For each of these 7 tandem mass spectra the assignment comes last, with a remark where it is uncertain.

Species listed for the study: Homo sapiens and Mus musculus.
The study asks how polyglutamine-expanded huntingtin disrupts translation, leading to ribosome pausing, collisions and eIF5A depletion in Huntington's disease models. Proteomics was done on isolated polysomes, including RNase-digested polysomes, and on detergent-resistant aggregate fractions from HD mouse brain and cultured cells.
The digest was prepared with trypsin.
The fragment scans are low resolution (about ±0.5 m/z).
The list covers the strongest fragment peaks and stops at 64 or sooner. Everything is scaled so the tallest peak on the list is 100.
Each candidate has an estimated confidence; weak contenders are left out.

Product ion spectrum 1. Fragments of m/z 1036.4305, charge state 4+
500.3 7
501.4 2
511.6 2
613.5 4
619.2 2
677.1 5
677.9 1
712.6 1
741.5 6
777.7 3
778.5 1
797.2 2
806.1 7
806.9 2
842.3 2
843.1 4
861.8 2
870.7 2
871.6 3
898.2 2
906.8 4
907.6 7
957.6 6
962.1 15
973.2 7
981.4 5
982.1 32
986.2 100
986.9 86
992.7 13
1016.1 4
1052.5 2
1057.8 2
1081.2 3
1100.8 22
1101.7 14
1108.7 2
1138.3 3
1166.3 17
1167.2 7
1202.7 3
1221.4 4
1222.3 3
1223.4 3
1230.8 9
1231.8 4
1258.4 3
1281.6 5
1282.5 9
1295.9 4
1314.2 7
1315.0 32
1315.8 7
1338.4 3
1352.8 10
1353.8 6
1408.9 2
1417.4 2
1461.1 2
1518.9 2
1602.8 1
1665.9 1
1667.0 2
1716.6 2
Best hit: MAPPPKEVEEDSEDEEMSEDEEDDSS(+79.97)GEEVVIPQKK
Confidence in the match: 45%
Alternative assignments: MAPPPKEVEEDSEDEEMSEDEEDDS(+79.97)SGEEVVIPQKK (confidence 40%)
The doubt is over which residue is modified.
Peak identities for the leading candidate:
500.3 7 y4
501.4 2 y4 isotope
511.6 2 n/a
613.5 4 y5
619.2 2 n/a
677.1 5 n/a
677.9 1 n/a
712.6 1 n/a
741.5 6 n/a
777.7 3 n/a
778.5 1 n/a
797.2 2 n/a
806.1 7 y14^2+
806.9 2 n/a
842.3 2 b15^2+
843.1 4 n/a
861.8 2 n/a
870.7 2 n/a
871.6 3 n/a
898.2 2 n/a
906.8 4 n/a
907.6 7 n/a
957.6 6 n/a
962.1 15 n/a
973.2 7 n/a
981.4 5 n/a
982.1 32 n/a
986.2 100 n/a
986.9 86 n/a
992.7 13 y17^2+
1016.1 4 b18^2+
1052.5 2 y9-NH3
1057.8 2 n/a
1081.2 3 n/a
1100.8 22 y19^2+
1101.7 14 n/a
1108.7 2 n/a
1138.3 3 n/a
1166.3 17 y20^2+
1167.2 7 n/a
1202.7 3 b21^2+
1221.4 4 n/a
1222.3 3 n/a
1223.4 3 n/a
1230.8 9 y21^2+
1231.8 4 n/a
1258.4 3 n/a
1281.6 5 n/a
1282.5 9 a12 or y12-H3PO4
1295.9 4 n/a
1314.2 7 n/a
1315.0 32 n/a
1315.8 7 n/a
1338.4 3 n/a
1352.8 10 y23^2+
1353.8 6 n/a
1408.9 2 n/a
1417.4 2 n/a
1461.1 2 n/a
1518.9 2 n/a
1602.8 1 n/a
1665.9 1 n/a
1667.0 2 n/a
1716.6 2 n/a

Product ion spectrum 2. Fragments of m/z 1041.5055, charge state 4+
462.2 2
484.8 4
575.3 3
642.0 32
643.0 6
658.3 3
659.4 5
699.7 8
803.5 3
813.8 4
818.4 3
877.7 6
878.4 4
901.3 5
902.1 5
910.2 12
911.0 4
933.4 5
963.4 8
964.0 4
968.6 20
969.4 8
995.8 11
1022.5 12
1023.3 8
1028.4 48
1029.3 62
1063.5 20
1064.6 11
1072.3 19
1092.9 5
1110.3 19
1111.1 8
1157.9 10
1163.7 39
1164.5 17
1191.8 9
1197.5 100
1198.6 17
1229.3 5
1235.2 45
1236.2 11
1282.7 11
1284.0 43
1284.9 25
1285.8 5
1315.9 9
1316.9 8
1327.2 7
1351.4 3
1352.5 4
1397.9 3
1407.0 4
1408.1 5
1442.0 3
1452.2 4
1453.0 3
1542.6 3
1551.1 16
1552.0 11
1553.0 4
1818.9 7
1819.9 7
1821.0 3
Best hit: NAEFLTC(+57.02)NIPTSNASNNMVTTEKVEN(+0.98)GQEPVIKLENR
Confidence in the match: 95%
Matched intensity: 42% | Residues whose order the peaks leave open: N1-E3, P10-S12, S15-E25, G27-E29, P30-I32, K33-R37
Peak identities:
462.2 2 b4
484.8 4 y8^2+
575.3 3 b5
642.0 32 y11^2+
643.0 6 n/a
658.3 3 b6-H2O
659.4 5 y5
699.7 8 y12^2+
803.5 3 n/a
813.8 4 n/a
818.4 3 b7-H2O
877.7 6 n/a
878.4 4 n/a
901.3 5 y24^3+
902.1 5 n/a
910.2 12 n/a
911.0 4 n/a
933.4 5 n/a
963.4 8 n/a
964.0 4 n/a
968.6 20 y8
969.4 8 y8 isotope
995.8 11 n/a
1022.5 12 n/a
1023.3 8 n/a
1028.4 48 y28-H2O^3+
1029.3 62 n/a
1063.5 20 b9
1064.6 11 b9 isotope
1072.3 19 y29^3+
1092.9 5 n/a
1110.3 19 y30^3+
1111.1 8 n/a
1157.9 10 n/a
1163.7 39 y31^3+
1164.5 17 n/a
1191.8 9 n/a
1197.5 100 n/a
1198.6 17 n/a
1229.3 5 n/a
1235.2 45 n/a
1236.2 11 n/a
1282.7 11 y11
1284.0 43 y34^3+
1284.9 25 n/a
1285.8 5 n/a
1315.9 9 y23^2+
1316.9 8 n/a
1327.2 7 n/a
1351.4 3 y24^2+
1352.5 4 n/a
1397.9 3 y12
1407.0 4 n/a
1408.1 5 y25^2+
1442.0 3 n/a
1452.2 4 n/a
1453.0 3 n/a
1542.6 3 n/a
1551.1 16 y28^2+
1552.0 11 n/a
1553.0 4 n/a
1818.9 7 n/a
1819.9 7 n/a
1821.0 3 n/a

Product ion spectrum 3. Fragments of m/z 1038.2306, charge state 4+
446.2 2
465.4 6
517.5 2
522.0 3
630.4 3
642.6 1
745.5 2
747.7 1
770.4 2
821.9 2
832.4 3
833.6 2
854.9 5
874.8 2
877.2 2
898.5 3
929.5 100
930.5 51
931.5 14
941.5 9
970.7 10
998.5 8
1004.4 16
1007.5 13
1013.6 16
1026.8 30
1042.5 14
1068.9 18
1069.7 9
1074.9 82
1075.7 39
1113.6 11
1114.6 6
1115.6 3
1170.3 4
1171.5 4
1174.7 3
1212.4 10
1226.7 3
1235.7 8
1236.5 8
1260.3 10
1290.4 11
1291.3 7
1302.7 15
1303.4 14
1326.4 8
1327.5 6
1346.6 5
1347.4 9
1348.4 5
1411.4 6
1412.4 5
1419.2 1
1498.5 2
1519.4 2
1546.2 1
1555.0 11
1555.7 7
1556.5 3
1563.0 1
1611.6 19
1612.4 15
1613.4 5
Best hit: TEAGAETRS(+79.97)PGKAEAESDALPDDTVIESEALPSDIAAEAR
Confidence in the match: 40%
Alternative assignments: TEAGAETRSPGKAEAES(+79.97)DALPDDTVIESEALPSDIAAEAR (confidence 20%); T(+79.97)EAGAETRSPGKAEAESDALPDDTVIESEALPSDIAAEAR (confidence 10%); TEAGAET(+79.97)RSPGKAEAESDALPDDTVIESEALPSDIAAEAR (confidence 5%)
The doubt is over which residue is modified.
Peak identities for the leading candidate:
446.2 2 y4
465.4 6 y9^2+
517.5 2 n/a
522.0 3 y10^2+
630.4 3 y6
642.6 1 n/a
745.5 2 n/a
747.7 1 n/a
770.4 2 n/a
821.9 2 n/a
832.4 3 y8
833.6 2 n/a
854.9 5 n/a
874.8 2 n/a
877.2 2 n/a
898.5 3 n/a
929.5 100 y9
930.5 51 y9 isotope
931.5 14 n/a
941.5 9 b27^3+
970.7 10 n/a
998.5 8 n/a
1004.4 16 b30-H3PO4^3+
1007.5 13 n/a
1013.6 16 n/a
1026.8 30 b20^2+
1042.5 14 y10
1068.9 18 n/a
1069.7 9 n/a
1074.9 82 b21^2+
1075.7 39 n/a
1113.6 11 y11
1114.6 6 y11 isotope
1115.6 3 n/a
1170.3 4 n/a
1171.5 4 n/a
1174.7 3 n/a
1212.4 10 n/a
1226.7 3 b37-H3PO4^3+
1235.7 8 b36^3+
1236.5 8 n/a
1260.3 10 n/a
1290.4 11 b25^2+
1291.3 7 n/a
1302.7 15 b38^3+
1303.4 14 n/a
1326.4 8 n/a
1327.5 6 n/a
1346.6 5 b26^2+
1347.4 9 n/a
1348.4 5 n/a
1411.4 6 b27^2+
1412.4 5 n/a
1419.2 1 n/a
1498.5 2 n/a
1519.4 2 n/a
1546.2 1 n/a
1555.0 11 b30^2+
1555.7 7 n/a
1556.5 3 n/a
1563.0 1 n/a
1611.6 19 b31^2+
1612.4 15 n/a
1613.4 5 n/a

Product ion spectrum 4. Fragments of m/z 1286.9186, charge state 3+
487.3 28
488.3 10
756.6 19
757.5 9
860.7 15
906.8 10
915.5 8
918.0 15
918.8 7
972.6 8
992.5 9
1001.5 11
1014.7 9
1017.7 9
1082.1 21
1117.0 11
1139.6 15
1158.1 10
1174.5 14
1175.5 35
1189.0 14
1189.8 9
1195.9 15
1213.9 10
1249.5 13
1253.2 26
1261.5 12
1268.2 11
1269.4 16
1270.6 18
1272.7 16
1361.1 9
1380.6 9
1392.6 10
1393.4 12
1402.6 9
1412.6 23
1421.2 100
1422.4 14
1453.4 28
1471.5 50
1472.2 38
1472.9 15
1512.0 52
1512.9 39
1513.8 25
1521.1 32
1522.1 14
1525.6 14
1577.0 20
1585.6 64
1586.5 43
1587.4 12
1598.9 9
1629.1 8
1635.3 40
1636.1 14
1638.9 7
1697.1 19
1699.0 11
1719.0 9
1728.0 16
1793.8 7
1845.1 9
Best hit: IYEGQVEVTGDEYNVESIDGQPGAFTC(+57.02)YLDAGLAR + a sodium ion in place of a proton (+21.982 Da) (site open)
Confidence in the match: 40%
Peak identities:
487.3 28 n/a
488.3 10 n/a
756.6 19 y14^2+
757.5 9 n/a
860.7 15 y8-H2O
906.8 10 n/a
915.5 8 n/a
918.0 15 n/a
918.8 7 n/a
972.6 8 n/a
992.5 9 n/a
1001.5 11 n/a
1014.7 9 n/a
1017.7 9 y19^2+
1082.1 21 b19^2+ or y20^2+
1117.0 11 n/a
1139.6 15 y10
1158.1 10 n/a
1174.5 14 n/a
1175.5 35 n/a
1189.0 14 y22^2+
1189.8 9 n/a
1195.9 15 n/a
1213.9 10 n/a
1249.5 13 n/a
1253.2 26 n/a
1261.5 12 y23-H2O^2+
1268.2 11 n/a
1269.4 16 n/a
1270.6 18 n/a
1272.7 16 n/a
1361.1 9 b25^2+
1380.6 9 n/a
1392.6 10 y25^2+
1393.4 12 n/a
1402.6 9 b26-H2O^2+
1412.6 23 n/a
1421.2 100 n/a
1422.4 14 n/a
1453.4 28 n/a
1471.5 50 y27^2+
1472.2 38 n/a
1472.9 15 n/a
1512.0 52 y14
1512.9 39 y14 isotope
1513.8 25 n/a
1521.1 32 y28^2+
1522.1 14 n/a
1525.6 14 n/a
1577.0 20 n/a
1585.6 64 y29^2+
1586.5 43 n/a
1587.4 12 n/a
1598.9 9 n/a
1629.1 8 n/a
1635.3 40 n/a
1636.1 14 n/a
1638.9 7 n/a
1697.1 19 y16 or b15
1699.0 11 y31^2+
1719.0 9 n/a
1728.0 16 n/a
1793.8 7 n/a
1845.1 9 n/a

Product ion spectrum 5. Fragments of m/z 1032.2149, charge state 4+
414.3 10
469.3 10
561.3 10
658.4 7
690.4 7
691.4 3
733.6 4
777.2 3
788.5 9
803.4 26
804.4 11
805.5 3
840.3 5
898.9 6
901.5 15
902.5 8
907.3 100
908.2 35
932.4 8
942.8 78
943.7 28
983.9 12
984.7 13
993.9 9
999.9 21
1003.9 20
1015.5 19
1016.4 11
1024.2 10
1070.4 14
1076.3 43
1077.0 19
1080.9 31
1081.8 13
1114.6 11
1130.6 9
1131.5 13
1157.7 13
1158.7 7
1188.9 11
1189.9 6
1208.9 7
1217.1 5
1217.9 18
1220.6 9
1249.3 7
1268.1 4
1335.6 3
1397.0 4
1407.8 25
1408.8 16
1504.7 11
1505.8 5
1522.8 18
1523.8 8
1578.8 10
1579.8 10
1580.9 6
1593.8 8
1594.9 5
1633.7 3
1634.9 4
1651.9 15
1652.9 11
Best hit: AYS(+79.97)QEEITQGFEETGDTLYAPYSTHFQLQNQPPQK
Confidence in the match: 70%
Alternative assignments: AYSQEEIT(+79.97)QGFEETGDTLYAPYSTHFQLQNQPPQK (confidence 5%); AY(+79.97)SQEEITQGFEETGDTLYAPYSTHFQLQNQPPQK (confidence 5%)
The doubt is over which residue is modified.
Peak identities for the leading candidate:
414.3 10 n/a
469.3 10 y4
561.3 10 b5-H3PO4
658.4 7 n/a
690.4 7 b6-H3PO4
691.4 3 b6-H3PO4 isotope
733.6 4 y12^2+
777.2 3 y13^2+
788.5 9 n/a
803.4 26 b7-H3PO4
804.4 11 b7-H3PO4 isotope
805.5 3 n/a
840.3 5 n/a
898.9 6 n/a
901.5 15 b7
902.5 8 b7 isotope
907.3 100 y15^2+
908.2 35 n/a
932.4 8 n/a
942.8 78 y16^2+
943.7 28 n/a
983.9 12 b17^2+
984.7 13 n/a
993.9 9 n/a
999.9 21 n/a
1003.9 20 n/a
1015.5 19 n/a
1016.4 11 n/a
1024.2 10 y17^2+
1070.4 14 n/a
1076.3 43 y28^3+
1077.0 19 n/a
1080.9 31 y18^2+
1081.8 13 n/a
1114.6 11 n/a
1130.6 9 b9
1131.5 13 y19^2+
1157.7 13 b20^2+
1158.7 7 n/a
1188.9 11 y20^2+
1189.9 6 n/a
1208.9 7 n/a
1217.1 5 y21^2+
1217.9 18 n/a
1220.6 9 n/a
1249.3 7 n/a
1268.1 4 n/a
1335.6 3 n/a
1397.0 4 y24^2+
1407.8 25 n/a
1408.8 16 n/a
1504.7 11 n/a
1505.8 5 n/a
1522.8 18 n/a
1523.8 8 n/a
1578.8 10 b27-H2O^2+
1579.8 10 n/a
1580.9 6 n/a
1593.8 8 n/a
1594.9 5 n/a
1633.7 3 n/a
1634.9 4 n/a
1651.9 15 n/a
1652.9 11 n/a

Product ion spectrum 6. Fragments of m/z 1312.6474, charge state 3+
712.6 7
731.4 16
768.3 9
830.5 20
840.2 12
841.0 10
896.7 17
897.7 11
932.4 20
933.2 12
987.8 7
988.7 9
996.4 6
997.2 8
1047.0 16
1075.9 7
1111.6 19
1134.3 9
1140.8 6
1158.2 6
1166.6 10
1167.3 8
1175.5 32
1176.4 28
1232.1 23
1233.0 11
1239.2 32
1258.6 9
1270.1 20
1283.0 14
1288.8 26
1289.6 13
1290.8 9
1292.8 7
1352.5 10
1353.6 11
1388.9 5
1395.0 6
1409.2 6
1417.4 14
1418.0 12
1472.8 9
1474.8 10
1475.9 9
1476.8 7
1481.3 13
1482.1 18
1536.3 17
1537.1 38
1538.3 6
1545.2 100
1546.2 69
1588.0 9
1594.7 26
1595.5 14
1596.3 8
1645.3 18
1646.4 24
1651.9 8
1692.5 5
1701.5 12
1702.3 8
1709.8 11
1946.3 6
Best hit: (+43.01)-SEEMQTVQQEQLLQETQALQQSFLSEKDSLLQR
Confidence in the match: 55%
Peak identities:
712.6 7 n/a
731.4 16 y6
768.3 9 n/a
830.5 20 n/a
840.2 12 y14^2+
841.0 10 n/a
896.7 17 y15^2+
897.7 11 n/a
932.4 20 y16^2+
933.2 12 n/a
987.8 7 n/a
988.7 9 y8
996.4 6 y17^2+
997.2 8 n/a
1047.0 16 y18^2+
1075.9 7 n/a
1111.6 19 y19^2+
1134.3 9 n/a
1140.8 6 n/a
1158.2 6 n/a
1166.6 10 n/a
1167.3 8 n/a
1175.5 32 y20^2+
1176.4 28 n/a
1232.1 23 y21^2+
1233.0 11 n/a
1239.2 32 n/a
1258.6 9 n/a
1270.1 20 n/a
1283.0 14 n/a
1288.8 26 n/a
1289.6 13 n/a
1290.8 9 n/a
1292.8 7 n/a
1352.5 10 y23^2+
1353.6 11 n/a
1388.9 5 n/a
1395.0 6 n/a
1409.2 6 n/a
1417.4 14 n/a
1418.0 12 n/a
1472.8 9 n/a
1474.8 10 b25^2+ or b12
1475.9 9 n/a
1476.8 7 n/a
1481.3 13 y25^2+
1482.1 18 n/a
1536.3 17 n/a
1537.1 38 n/a
1538.3 6 n/a
1545.2 100 y26^2+
1546.2 69 n/a
1588.0 9 n/a
1594.7 26 n/a
1595.5 14 n/a
1596.3 8 n/a
1645.3 18 y28^2+
1646.4 24 n/a
1651.9 8 b28-H2O^2+
1692.5 5 n/a
1701.5 12 n/a
1702.3 8 n/a
1709.8 11 n/a
1946.3 6 n/a

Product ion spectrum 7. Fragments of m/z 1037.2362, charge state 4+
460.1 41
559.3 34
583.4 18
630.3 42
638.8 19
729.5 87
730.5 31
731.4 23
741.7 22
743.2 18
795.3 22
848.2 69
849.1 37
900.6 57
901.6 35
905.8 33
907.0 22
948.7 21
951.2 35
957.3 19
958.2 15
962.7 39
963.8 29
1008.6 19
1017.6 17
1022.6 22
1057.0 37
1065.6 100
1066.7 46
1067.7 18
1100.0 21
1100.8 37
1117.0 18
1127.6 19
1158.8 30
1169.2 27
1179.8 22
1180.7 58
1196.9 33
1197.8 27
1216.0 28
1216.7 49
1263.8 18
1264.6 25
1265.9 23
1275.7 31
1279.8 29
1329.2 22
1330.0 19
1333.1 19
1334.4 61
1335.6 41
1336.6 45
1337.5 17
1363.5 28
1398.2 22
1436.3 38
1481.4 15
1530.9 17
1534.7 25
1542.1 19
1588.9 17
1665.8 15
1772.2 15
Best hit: (+43.01)-GPVYVAC(+57.02)QFPISLLQAC(+57.02)SGMNDPDFGYSQGNPC(+57.02)ILVK
Confidence in the match: 40%
Peak identities:
460.1 41 b4
559.3 34 b5
583.4 18 n/a
630.3 42 b6
638.8 19 n/a
729.5 87 y6
730.5 31 y6 isotope
731.4 23 n/a
741.7 22 n/a
743.2 18 n/a
795.3 22 n/a
848.2 69 y15^2+
849.1 37 n/a
900.6 57 y8
901.6 35 y8 isotope
905.8 33 n/a
907.0 22 n/a
948.7 21 n/a
951.2 35 n/a
957.3 19 n/a
958.2 15 n/a
962.7 39 y17^2+
963.8 29 n/a
1008.6 19 n/a
1017.6 17 n/a
1022.6 22 n/a
1057.0 37 n/a
1065.6 100 b9
1066.7 46 b9 isotope
1067.7 18 n/a
1100.0 21 y20^2+
1100.8 37 n/a
1117.0 18 n/a
1127.6 19 n/a
1158.8 30 n/a
1169.2 27 b21^2+
1179.8 22 n/a
1180.7 58 n/a
1196.9 33 n/a
1197.8 27 n/a
1216.0 28 n/a
1216.7 49 n/a
1263.8 18 n/a
1264.6 25 n/a
1265.9 23 n/a
1275.7 31 b11
1279.8 29 y23^2+
1329.2 22 n/a
1330.0 19 n/a
1333.1 19 n/a
1334.4 61 n/a
1335.6 41 n/a
1336.6 45 n/a
1337.5 17 n/a
1363.5 28 n/a
1398.2 22 n/a
1436.3 38 y26^2+
1481.4 15 n/a
1530.9 17 n/a
1534.7 25 n/a
1542.1 19 n/a
1588.9 17 b14
1665.8 15 n/a
1772.2 15 n/a